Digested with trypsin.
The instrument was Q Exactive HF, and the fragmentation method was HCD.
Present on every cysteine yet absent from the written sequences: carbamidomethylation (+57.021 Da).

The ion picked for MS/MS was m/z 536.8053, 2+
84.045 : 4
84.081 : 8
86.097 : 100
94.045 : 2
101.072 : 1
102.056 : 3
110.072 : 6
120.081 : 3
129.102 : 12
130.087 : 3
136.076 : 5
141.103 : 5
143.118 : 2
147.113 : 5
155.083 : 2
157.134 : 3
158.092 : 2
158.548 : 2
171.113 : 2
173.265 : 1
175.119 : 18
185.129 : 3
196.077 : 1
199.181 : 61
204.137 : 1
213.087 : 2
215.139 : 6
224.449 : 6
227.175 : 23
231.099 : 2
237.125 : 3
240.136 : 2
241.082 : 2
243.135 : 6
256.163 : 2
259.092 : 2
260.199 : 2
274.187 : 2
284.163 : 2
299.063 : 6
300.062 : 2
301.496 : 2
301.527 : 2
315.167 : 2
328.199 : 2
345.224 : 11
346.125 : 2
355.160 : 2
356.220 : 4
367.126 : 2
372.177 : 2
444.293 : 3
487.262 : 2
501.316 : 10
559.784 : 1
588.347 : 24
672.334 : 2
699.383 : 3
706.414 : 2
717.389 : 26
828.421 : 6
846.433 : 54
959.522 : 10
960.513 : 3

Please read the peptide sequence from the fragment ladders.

The precursor's neutral mass is 1071.596 Da, given m/z 536.8053 and charge 2+.

Start at 19.018 (water plus a proton) and follow the y series from the C-terminus:
y1 175.119: +156.101 = R
y2 274.187: +99.068 = V
y3 345.224: +71.037 = A
y4 444.293: +99.069 = V
y5 501.316: +57.023 = G
y6 588.347: +87.031 = S
y7 717.389: +129.042 = E
y8 846.433: +129.044 = E
y9 959.522: +113.089 = L/I
Beyond the last y ion, up to the whole peptide (MH+): 113.08 = L/I

b series (read from the N-terminus; start 1.007, a proton):
b2 227.175: +226.168 = a gap consistent with L/I + L/I
b3 356.220: +129.045 = E

The assignment is ILEESGVAVR, and calculation gives its mass as 1071.592 Da. These steps cannot tell L from I.

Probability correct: 85%
Could also be: LLEESGVAVR, probability 15%
Ion assignments for the leading candidate:
Imm-E-H2O	84.05
Imm-L/I	86.10
Imm-E	102.06
int VA-CO	143.12
y1-NH3	158.09
int VA	171.11
y1	175.12
a2	199.18
int LE-CO	215.14
b2	227.18
int EE-CO	231.10
int EE-H2O	241.08
int LE	243.14
int EE	259.09
y2	274.19
int SGVA	315.17
y3-NH3	328.20
y3	345.22
int EES	346.13
b3	356.22
int LEE	372.18
y4	444.29
y5	501.32
y6	588.35
y7-H2O	699.38
y7	717.39
y8-H2O	828.42
y8	846.43
y9	959.52